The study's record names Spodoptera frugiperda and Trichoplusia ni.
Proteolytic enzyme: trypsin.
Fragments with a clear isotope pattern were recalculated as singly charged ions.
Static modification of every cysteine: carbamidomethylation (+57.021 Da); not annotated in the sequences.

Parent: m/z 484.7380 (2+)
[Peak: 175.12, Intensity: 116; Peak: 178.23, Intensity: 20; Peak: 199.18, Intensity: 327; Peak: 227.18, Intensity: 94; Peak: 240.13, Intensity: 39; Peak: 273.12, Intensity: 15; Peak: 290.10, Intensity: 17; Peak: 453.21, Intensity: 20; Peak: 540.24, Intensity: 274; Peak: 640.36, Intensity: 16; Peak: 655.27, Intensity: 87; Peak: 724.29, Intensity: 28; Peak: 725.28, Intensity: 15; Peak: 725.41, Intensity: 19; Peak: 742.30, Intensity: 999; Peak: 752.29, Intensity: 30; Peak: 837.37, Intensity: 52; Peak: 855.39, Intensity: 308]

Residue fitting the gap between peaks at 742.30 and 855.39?
The observed gap, 113.09, agrees with the residue mass of leucine or isoleucine (L/I), 113.08.

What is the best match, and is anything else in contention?
ILSDSYDR, probability 99%

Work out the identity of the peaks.
175.12 (y1); 199.18 (a2); 227.18 (b2); 273.12 (y2-NH3); 290.10 (SDS internal); 453.21 (y3); 540.24 (y4); 655.27 (y5); 724.29 (y6-H2O); 725.28 (y6-NH3); 742.30 (y6); 837.37 (y7-H2O); 855.39 (y7)

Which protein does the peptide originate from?
Uncharacterized protein LOC113504345 isoform X1 (LOC113504345, A0A7E5WNX0, Trichoplusia ni), residues 1370 to 1377.

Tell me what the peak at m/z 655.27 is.
mz=655.27; ion=y5; description=the last 5 residues (DSYDR), charge 1+

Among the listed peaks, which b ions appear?
b2.